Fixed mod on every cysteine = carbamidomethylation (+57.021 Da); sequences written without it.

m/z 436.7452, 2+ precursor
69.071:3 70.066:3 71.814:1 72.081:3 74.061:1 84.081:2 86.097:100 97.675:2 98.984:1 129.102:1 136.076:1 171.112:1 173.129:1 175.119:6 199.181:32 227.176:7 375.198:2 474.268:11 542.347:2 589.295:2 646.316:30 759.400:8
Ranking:
#1 ILGDVAER | 99%
Mods: none
Precursor mass error: -0.6 ppm
Explained intensity: 92%
Labelled peaks:
V immonium: 72.08
L/I immonium: 86.10
internal-LG: 171.11
y1: 175.12
a2: 199.18
b2: 227.18
y3: 375.20
y4: 474.27
y5: 589.30
y6: 646.32
y7: 759.40

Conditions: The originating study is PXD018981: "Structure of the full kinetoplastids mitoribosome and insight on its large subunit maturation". Species in the dataset: Leishmania tarentolae and Trypanosoma cruzi cruzi. Proteolysis was carried out with trypsin. Spectra from Q Exactive, fragmentation method HCD.